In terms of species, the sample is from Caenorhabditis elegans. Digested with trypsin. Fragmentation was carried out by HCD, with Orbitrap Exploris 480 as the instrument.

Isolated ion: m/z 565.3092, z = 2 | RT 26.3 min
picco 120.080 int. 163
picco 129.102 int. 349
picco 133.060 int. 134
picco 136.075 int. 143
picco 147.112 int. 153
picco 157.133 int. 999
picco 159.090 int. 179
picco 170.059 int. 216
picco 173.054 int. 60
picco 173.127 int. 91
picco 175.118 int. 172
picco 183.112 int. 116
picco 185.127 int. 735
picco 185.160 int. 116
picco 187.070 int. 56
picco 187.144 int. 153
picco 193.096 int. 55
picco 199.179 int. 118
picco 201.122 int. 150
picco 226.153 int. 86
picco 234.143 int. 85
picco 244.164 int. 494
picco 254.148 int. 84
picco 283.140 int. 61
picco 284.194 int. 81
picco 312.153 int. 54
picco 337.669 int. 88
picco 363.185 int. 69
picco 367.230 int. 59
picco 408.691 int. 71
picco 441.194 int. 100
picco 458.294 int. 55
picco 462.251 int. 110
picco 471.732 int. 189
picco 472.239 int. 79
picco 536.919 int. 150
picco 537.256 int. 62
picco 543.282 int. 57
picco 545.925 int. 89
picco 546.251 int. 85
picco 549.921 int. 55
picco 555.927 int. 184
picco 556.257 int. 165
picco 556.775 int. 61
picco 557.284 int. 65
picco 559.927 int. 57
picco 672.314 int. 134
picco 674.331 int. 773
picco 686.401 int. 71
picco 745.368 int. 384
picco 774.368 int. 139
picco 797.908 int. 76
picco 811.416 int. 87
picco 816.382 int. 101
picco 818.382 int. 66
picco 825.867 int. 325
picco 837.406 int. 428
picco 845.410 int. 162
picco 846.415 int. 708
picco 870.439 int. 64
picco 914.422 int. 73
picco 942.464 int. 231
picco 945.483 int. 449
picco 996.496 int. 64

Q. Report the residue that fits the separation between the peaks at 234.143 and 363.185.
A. The observed gap, 129.042, agrees with the residue mass of glutamate (E), 129.043.

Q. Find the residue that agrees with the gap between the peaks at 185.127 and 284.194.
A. The difference is 99.067, which corresponds to valine (V), residue mass 99.068.

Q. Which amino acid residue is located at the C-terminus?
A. K, lysine.

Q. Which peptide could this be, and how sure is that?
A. AIVTAPDVESK (near certain, 99%)

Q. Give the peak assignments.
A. {"a2": 157.133, "y6": 674.331, "b2": 185.127, "y8": 846.415, "y9": 945.483, "y7": 745.368, "y1-H2O": 129.102, "y1": 147.112, "internal-VT": 201.122, "internal-VT-H2O": 183.112, "y4": 462.251, "internal-PDVE": 441.194, "internal-VT-CO": 173.127, "y6^2": 337.669, "y2": 234.143, "b3": 284.194, "y3": 363.185, "b4-H2O": 367.230, "internal-PDV": 312.153}

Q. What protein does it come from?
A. Pre-mRNA-processing factor 17 (prp-17, O44729), residues 36 to 46 (other genes whose proteins hold it: 1).

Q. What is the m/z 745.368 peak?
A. The ion observed at m/z 745.368 is y7. It represents the last 7 residues (APDVESK), charge 1+.

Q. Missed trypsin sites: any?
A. Missed sites: 0.

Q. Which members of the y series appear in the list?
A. y1, y2, y3, y4, y6, y7, y8 and y9.